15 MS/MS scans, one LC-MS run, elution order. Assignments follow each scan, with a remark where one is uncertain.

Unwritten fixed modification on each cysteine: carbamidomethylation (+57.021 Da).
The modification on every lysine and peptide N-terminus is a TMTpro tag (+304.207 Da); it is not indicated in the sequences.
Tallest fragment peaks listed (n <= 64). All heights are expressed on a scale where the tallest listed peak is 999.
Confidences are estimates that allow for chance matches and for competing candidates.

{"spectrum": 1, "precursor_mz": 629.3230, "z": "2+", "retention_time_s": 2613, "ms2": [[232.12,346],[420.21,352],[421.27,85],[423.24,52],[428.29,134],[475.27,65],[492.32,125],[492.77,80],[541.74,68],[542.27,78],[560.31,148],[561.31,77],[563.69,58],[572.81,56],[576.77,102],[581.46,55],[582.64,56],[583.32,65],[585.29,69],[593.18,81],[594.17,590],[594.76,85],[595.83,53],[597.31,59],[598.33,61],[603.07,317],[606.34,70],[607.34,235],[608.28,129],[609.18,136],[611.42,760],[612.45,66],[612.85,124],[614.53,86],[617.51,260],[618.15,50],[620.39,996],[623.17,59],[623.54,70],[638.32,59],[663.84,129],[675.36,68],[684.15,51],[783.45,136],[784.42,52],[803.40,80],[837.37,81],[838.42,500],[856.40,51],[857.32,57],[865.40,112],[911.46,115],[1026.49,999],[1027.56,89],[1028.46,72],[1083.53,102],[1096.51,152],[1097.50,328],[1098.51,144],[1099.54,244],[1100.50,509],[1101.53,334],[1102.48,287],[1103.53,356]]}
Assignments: 1026.49 is b7, 620.39 is prec-18^2+, 838.42 is y8, 420.21 is b1, 232.12 is y2, 783.45 is b4, 911.46 is b6, 1083.53 is b8, 1027.56 is b7 isotope, 421.27 is b1 isotope, 675.36 is y7, 583.32 is b2, 475.27 is y5, 784.42 is b4 isotope
Best candidate: DYTVGAN(+0.98)GR (0.99)
Mods: deamidation on N7

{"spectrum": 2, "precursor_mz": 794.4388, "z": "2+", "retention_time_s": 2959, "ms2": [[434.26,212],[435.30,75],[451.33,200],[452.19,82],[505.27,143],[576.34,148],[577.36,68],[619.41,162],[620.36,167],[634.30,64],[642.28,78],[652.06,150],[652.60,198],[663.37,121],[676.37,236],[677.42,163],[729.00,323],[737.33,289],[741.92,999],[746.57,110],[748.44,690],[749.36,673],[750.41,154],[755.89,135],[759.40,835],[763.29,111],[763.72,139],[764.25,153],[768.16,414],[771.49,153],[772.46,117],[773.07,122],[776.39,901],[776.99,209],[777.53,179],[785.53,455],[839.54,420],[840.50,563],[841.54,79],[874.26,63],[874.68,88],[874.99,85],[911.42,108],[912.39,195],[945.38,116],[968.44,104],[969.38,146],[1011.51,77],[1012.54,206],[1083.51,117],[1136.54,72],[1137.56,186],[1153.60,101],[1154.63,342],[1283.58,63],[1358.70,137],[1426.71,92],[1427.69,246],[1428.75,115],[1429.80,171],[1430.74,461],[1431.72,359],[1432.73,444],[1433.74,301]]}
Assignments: 748.44 is b5, 839.54 is y5, 676.37 is y4, 434.26 is b1, 451.33 is y1, 619.41 is y3, 576.34 is b3, 505.27 is b2, 911.42 is b6, 968.44 is b7, 1153.60 is y9, 452.19 is y1 isotope, 1011.51 is y7, 435.30 is b1 isotope, 1136.54 is b9
Best candidate: EAAGDYGPAK via the M+1 peak (0.99)
Mods: only the fixed ones

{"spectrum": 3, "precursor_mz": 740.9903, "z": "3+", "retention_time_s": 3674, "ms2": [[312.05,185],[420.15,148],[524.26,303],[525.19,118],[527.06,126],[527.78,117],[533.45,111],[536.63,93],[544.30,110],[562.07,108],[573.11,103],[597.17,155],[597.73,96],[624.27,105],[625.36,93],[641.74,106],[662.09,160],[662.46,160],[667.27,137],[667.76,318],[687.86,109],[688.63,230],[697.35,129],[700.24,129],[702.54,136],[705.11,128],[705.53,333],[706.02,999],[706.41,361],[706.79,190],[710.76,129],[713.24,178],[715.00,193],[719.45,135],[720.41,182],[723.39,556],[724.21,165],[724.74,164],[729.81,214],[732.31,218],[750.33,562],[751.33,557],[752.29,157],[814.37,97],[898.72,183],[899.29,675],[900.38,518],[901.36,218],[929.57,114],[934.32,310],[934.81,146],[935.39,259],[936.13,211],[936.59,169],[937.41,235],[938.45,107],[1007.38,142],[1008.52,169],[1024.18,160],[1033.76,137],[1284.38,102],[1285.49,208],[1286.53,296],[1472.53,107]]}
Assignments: 899.29 is b5, 750.33 is y6, 524.26 is y4, 732.31 is y6-18 or y12-18^2+, 936.13 is y7, 312.05 is y2, 420.15 is b1, 1007.38 is y8, 525.19 is y4 isotope, 624.27 is b3, 1284.38 is b9
Best candidate: DGFDCPGCAWPEPDHR via the M+1 peak (0.99)
Mods: only the fixed ones

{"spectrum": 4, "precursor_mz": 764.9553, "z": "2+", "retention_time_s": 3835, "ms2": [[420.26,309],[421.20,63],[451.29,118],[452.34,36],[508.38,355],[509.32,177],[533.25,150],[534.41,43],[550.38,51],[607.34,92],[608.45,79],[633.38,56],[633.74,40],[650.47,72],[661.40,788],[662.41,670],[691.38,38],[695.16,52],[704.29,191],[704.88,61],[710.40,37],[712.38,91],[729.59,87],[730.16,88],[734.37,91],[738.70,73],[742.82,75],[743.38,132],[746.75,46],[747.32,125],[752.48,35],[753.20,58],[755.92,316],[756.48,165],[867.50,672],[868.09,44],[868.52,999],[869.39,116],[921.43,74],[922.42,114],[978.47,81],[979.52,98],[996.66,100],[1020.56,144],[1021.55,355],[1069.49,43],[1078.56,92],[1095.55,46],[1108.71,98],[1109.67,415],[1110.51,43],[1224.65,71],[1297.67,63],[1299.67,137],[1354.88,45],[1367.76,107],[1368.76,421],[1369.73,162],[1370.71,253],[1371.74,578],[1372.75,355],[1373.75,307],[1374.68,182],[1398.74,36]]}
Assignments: 661.40 is b3, 867.50 is y5, 508.38 is y2, 755.92 is prec-18^2+, 420.26 is b1, 533.25 is b2, 1020.56 is b6, 451.29 is y1, 1108.71 is y7, 607.34 is y3, 978.47 is y6-17, 921.43 is b5, 421.20 is b1 isotope, 633.38 is a3, 534.41 is b2 isotope, 452.34 is y1 isotope, 752.48 is y4-18
Best candidate: DLQPYVGK via the M+1 peak (0.95)
Mods: only the fixed ones

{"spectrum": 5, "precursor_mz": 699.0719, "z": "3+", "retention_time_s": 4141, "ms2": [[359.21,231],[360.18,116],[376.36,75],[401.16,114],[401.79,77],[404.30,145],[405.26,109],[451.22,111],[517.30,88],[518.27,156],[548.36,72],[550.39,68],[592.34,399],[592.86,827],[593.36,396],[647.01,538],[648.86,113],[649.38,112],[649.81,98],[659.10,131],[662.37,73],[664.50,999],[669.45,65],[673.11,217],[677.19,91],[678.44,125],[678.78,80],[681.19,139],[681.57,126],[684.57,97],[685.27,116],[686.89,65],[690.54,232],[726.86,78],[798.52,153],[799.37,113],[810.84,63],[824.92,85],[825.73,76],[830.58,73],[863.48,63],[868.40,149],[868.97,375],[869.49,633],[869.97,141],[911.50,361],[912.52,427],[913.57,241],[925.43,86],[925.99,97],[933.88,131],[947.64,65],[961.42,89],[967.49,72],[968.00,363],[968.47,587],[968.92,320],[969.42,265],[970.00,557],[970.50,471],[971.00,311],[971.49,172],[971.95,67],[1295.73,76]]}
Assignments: 592.34 is b9^2+, 868.97 is b15^2+, 911.50 is y9, 359.21 is y3, 798.52 is y8, 401.16 is b5^2+, 648.86 is b10^2+, 925.43 is b16^2+, 810.84 is b14^2+
Best candidate: TAPARPAVDLPGAVDLAR via the M+1 peak (0.30)

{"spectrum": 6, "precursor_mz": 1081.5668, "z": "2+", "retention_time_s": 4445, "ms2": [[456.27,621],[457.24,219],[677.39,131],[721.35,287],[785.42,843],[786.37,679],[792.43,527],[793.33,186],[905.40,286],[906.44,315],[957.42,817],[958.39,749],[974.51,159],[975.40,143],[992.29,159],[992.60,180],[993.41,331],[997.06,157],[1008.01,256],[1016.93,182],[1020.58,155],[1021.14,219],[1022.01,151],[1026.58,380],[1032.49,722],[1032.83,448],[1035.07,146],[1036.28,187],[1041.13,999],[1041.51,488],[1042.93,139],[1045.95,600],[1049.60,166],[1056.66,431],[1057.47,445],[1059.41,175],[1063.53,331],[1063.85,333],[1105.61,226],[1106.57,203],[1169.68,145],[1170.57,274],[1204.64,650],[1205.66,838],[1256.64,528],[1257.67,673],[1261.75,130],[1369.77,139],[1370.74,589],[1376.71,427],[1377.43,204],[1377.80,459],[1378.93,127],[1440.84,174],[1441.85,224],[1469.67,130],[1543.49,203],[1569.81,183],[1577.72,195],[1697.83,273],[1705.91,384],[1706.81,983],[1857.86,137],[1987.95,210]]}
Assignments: 785.42 is y7, 957.42 is y9, 1204.64 is b8, 456.27 is y4, 1256.64 is y12, 792.43 is b4, 1056.66 is y10, 1376.71 is b10, 1705.91 is b13, 721.35 is b3, 905.40 is b5, 1105.61 is b7, 457.24 is y4 isotope, 793.33 is b4 isotope, 992.60 is b6, 1440.84 is y14, 974.51 is b6-18, 1169.68 is y11, 1369.77 is y13, 1261.75 is b9
Best candidate: CQQALSLVGDEAEPALR via the M+1 peak (0.99)
Mods: only the fixed ones

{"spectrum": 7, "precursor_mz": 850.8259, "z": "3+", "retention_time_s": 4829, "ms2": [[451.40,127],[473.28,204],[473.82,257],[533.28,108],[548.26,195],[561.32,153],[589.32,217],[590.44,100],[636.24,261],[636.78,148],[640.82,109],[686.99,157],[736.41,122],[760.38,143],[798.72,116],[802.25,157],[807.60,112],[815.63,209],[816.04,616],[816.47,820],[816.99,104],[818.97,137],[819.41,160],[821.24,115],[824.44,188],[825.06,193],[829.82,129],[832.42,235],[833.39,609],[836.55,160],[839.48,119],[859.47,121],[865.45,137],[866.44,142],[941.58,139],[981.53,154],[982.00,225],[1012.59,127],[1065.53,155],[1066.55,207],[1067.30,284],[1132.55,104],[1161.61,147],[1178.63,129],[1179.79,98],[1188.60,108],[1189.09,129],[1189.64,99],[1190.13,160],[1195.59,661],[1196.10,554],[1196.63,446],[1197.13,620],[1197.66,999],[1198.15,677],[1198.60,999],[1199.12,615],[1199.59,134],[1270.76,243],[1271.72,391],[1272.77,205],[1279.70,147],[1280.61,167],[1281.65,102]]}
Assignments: 636.24 is y8^2+, 1270.76 is y8, 832.42 is y4, 589.32 is b3, 1066.55 is y16^2+, 1065.53 is b7, 561.32 is a3, 1279.70 is b9, 865.45 is b5, 1178.63 is b8, 451.40 is y1, 736.41 is b4, 859.47 is b13^2+, 807.60 is y11^2+, 590.44 is b3 isotope, 1179.79 is b8 isotope
Best candidate: NGIFEAEITPVEIPQRK via the M+1 peak (0.85)
Mods: only the fixed ones

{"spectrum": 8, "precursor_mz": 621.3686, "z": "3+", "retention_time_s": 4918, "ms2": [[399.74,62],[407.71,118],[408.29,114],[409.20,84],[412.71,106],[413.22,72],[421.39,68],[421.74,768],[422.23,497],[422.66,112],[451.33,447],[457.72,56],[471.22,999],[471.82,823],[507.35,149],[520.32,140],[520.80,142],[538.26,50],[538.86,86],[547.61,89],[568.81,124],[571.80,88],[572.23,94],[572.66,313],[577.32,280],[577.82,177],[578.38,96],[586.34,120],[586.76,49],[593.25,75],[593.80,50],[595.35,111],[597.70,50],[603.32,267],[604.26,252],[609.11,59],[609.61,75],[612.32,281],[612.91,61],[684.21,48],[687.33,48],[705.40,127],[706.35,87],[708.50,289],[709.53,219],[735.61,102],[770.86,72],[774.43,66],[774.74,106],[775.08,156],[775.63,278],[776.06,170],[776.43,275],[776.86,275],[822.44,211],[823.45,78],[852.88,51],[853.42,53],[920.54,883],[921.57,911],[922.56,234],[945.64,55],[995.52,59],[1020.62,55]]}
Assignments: 471.22 is b6^2+, 920.54 is y8, 421.74 is b5^2+, 708.50 is y6, 577.32 is b8^2+, 705.40 is b4, 586.34 is b3-18, 412.71 is y7^2+ or b5-18^2+, 1020.62 is b7-18, 687.33 is b4-18
Best candidate: AVETHVPDPLPLLR via the M+1 peak (0.45)

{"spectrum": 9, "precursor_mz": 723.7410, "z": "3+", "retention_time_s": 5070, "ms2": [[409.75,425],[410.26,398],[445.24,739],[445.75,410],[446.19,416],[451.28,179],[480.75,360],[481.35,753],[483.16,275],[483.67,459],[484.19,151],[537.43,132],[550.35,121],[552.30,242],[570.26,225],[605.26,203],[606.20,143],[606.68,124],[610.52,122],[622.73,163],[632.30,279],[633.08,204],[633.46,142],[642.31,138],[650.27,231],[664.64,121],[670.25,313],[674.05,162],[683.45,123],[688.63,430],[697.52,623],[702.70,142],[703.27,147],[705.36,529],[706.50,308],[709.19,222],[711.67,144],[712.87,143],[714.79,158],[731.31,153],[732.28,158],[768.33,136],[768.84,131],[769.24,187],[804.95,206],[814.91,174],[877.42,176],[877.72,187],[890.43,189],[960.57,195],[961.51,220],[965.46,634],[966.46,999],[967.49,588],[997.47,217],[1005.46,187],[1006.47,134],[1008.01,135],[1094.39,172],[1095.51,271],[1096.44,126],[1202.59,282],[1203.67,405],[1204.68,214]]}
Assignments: 965.46 is y9, 705.36 is b4, 483.67 is y9^2+, 706.50 is b4 isotope, 1202.59 is b9, 632.30 is y6, 650.27 is b10^2+, 997.47 is b17^2+, 960.57 is b7, 890.43 is b15^2+, 1094.39 is y10, 731.31 is y7, 768.33 is b12^2+
Best candidate: TAEVLAALEPHVAATVDR via the M+2 peak (0.99)
Mods: only the fixed ones

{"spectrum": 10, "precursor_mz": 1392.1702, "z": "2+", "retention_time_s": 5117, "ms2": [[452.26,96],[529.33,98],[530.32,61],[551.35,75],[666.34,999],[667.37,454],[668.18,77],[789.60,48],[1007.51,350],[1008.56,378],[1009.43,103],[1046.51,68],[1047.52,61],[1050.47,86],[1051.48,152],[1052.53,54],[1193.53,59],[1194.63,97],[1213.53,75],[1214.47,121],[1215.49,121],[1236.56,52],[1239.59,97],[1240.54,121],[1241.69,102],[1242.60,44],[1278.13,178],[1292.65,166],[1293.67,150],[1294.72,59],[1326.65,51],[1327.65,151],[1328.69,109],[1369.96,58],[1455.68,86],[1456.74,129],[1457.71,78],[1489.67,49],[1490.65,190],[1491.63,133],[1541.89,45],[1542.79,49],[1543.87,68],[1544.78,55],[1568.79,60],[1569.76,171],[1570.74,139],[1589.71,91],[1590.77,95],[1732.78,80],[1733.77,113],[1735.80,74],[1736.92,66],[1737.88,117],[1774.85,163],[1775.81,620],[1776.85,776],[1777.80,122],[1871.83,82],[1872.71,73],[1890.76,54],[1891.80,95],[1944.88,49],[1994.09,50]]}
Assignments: 666.34 is b3, 667.37 is b3 isotope, 1007.51 is b6, 1292.65 is b9, 1774.85 is y15, 1293.67 is b9 isotope, 529.33 is y5, 452.26 is b1, 1050.47 is y9, 1455.68 is b10, 1871.83 is y16-18, 1213.53 is y10, 551.35 is b2, 1872.71 is y16-18 isotope, 1046.51 is b7-18, 1568.79 is b11, 1193.53 is b8, 1326.65 is y11, 1489.67 is y12
Best candidate: FVDPEDGEVYLYTQYEPADAR via the M+2 peak (0.75); else FVDPEDGEVYLYTQ(+0.98)YEPADAR via the M+1 peak (0.20)
The extra dalton could be deamidation or an isotope peak.

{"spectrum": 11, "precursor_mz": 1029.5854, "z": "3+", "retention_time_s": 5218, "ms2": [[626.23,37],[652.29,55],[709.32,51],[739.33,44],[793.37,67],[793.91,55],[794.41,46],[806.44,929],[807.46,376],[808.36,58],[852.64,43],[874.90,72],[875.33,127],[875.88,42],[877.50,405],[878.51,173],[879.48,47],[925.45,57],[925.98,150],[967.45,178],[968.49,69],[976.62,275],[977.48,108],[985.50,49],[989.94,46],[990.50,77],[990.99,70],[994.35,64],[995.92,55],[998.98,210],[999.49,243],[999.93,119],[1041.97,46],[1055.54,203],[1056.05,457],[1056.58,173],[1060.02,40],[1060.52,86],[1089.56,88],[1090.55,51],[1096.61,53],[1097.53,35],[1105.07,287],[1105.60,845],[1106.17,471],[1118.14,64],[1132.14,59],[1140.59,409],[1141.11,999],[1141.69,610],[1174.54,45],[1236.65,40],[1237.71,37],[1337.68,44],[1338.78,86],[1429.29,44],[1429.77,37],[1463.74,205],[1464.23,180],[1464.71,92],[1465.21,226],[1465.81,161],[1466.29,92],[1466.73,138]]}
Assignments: 1141.11 is b15^2+, 806.44 is y5, 1105.60 is b14^2+, 1056.05 is b13^2+, 877.50 is y6, 807.46 is y5 isotope, 976.62 is y7, 999.49 is b12^2+, 967.45 is b6 or y12^2+, 878.51 is y6 isotope, 925.98 is b11^2+, 875.33 is b10^2+, 977.48 is y7 isotope, 1089.56 is y8, 1060.52 is y14^2+, 1338.78 is y19-18^2+, 652.29 is y3, 1096.61 is b7, 1090.55 is y8 isotope, 709.32 is y4, 739.33 is b4, 1337.68 is y10, 852.64 is b5, 1236.65 is y9, 626.23 is b3, 1237.71 is y9 isotope, 1097.53 is b7 isotope
Best candidate: SYALLDEGKYTFIVAPGSNK via the M+1 peak (0.99)
Mods: only the fixed ones

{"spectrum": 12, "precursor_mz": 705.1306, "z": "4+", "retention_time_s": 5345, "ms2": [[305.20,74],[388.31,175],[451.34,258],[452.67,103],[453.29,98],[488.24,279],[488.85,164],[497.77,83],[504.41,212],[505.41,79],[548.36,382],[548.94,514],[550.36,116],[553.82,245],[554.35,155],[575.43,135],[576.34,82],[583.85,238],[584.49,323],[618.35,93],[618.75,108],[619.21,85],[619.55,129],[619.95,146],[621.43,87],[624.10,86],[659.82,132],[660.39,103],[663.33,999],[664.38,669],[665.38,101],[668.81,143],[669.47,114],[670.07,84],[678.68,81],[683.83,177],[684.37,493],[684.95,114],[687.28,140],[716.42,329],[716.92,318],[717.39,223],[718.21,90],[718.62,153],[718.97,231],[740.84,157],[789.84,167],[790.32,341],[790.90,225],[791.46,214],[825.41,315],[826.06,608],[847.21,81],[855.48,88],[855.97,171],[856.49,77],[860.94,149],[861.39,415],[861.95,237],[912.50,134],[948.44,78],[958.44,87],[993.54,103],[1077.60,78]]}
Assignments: 663.33 is y5, 861.39 is b14^2+, 548.36 is b2, 790.32 is b12^2+, 716.42 is b11-18^2+, 825.41 is b13^2+, 583.85 is y7^2+, 790.90 is y11^2+, 855.97 is y12^2+, 668.81 is b10^2+, 912.50 is y13^2+, 619.55 is y8^2+, 993.54 is b7, 618.35 is b3-17 or b9^2+
Best candidate: DQSAESALETLEAAKPYLDR via the M+2 peak (0.90)
Mods: only the fixed ones

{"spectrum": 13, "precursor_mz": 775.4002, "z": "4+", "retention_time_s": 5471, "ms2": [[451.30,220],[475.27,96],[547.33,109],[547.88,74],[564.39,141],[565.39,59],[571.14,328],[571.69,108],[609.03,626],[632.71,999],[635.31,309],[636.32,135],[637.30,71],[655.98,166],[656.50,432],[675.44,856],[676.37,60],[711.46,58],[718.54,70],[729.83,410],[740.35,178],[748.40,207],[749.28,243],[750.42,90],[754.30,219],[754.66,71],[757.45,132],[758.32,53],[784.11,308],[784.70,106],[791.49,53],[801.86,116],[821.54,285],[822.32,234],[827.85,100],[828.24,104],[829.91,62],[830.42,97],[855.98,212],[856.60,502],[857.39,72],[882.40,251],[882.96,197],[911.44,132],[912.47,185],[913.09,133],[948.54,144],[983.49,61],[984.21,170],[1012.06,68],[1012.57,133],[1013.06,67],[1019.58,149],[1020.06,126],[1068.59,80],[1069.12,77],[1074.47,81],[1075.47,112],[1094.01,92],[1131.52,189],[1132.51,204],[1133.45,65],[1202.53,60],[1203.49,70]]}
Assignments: 729.83 is y13^2+, 635.31 is y5, 855.98 is b10^2+, 748.40 is y6, 1131.52 is y9, 912.47 is b11^2+, 636.32 is y5 isotope, 911.44 is y7, 475.27 is y4, 1094.01 is b15^2+, 1074.47 is y8, 1012.06 is b14^2+, 983.49 is b13^2+, 1202.53 is y10
Best candidate: KDPNNIYDAALAAGYYLCANDR via the M+2 peak (0.95)
Mods: only the fixed ones

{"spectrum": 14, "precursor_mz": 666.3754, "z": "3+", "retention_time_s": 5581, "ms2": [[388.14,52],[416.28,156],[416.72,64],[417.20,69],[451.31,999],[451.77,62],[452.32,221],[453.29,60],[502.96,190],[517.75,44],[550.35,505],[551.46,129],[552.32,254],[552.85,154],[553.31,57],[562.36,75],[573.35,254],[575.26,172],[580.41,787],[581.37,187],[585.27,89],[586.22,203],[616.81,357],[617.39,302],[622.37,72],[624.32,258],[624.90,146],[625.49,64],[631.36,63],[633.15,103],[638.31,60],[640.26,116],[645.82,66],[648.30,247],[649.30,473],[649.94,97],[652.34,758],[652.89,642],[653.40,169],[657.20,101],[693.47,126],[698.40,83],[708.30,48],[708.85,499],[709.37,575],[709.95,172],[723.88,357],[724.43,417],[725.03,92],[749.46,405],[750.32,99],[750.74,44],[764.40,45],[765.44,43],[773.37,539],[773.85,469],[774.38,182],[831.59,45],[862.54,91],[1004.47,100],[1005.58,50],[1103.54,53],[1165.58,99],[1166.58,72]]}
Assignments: 451.31 is y1, 580.41 is y2, 652.34 is b10^2+, 709.37 is b11^2+, 773.37 is b12^2+, 616.81 is b9^2+, 552.32 is b8^2+, 502.96 is b7^2+, 581.37 is y2 isotope, 693.47 is y3, 1004.47 is b7, 562.36 is y2-18, 1103.54 is b8, 1005.58 is b7 isotope
Best candidate: GEGIDEVVEALEK via the M+1 peak (0.90)
Mods: only the fixed ones

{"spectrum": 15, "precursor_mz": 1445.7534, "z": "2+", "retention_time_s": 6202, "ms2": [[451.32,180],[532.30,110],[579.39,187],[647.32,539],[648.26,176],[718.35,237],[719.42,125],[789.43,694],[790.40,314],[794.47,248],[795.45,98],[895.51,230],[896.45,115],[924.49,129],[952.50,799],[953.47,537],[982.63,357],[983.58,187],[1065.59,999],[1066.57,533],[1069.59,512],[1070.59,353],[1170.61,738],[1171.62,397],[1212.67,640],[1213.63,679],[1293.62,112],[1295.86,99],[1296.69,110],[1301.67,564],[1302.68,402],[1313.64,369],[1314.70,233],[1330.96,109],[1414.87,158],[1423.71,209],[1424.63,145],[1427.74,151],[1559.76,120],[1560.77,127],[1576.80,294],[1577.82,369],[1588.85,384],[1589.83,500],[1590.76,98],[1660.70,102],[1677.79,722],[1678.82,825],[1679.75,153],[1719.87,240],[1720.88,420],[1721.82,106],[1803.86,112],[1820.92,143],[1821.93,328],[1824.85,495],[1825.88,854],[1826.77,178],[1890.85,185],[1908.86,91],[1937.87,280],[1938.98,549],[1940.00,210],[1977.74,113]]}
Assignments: 1065.59 is b7, 1678.82 is y12 isotope, 952.50 is b6, 1170.61 is y8, 1677.79 is y12, 789.43 is b5, 1212.67 is b8, 1301.67 is y9, 647.32 is b3, 953.47 is b6 isotope, 1066.57 is b7 isotope, 1069.59 is y7, 1824.85 is y13, 1302.68 is y9 isotope, 1171.62 is y8 isotope, 1588.85 is b11, 1313.64 is b9, 982.63 is y6, 1070.59 is y7 isotope, 790.40 is b5 isotope, 1576.80 is y11, 1937.87 is y14, 794.47 is y4, 1719.87 is b12, 718.35 is b4, 1314.70 is b9 isotope, 895.51 is y5, 1423.71 is b10-18, 579.39 is y2, 983.58 is y6 isotope, 1890.85 is b14-17, 451.32 is y1, 648.26 is b3 isotope, 1424.63 is b10-18 isotope, 1820.92 is b13, 924.49 is a6, 719.42 is b4 isotope, 1559.76 is y11-17, 896.45 is y5 isotope, 1803.86 is b13-17, 1296.69 is b9-17, 532.30 is b2, 795.45 is y4 isotope
Best candidate: NLDAAYLFTQFMTSSTSQQK via the M+1 peak (0.99)
Mods: only the fixed ones

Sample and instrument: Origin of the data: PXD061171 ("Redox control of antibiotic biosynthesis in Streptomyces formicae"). The sample was sourced from Streptomyces formicae. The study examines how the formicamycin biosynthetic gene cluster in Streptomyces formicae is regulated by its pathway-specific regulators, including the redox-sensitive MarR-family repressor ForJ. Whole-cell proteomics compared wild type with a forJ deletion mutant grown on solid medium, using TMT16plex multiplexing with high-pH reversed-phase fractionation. Conditions of this sample: material: whole-cell biomass; medium: SFM agar; time: 5 days growth. The proteins underwent trypsin digestion. Mass spectrometer: Orbitrap Eclipse. Fragmentation method: CID. Expect fragment mass errors of up to 0.5 m/z.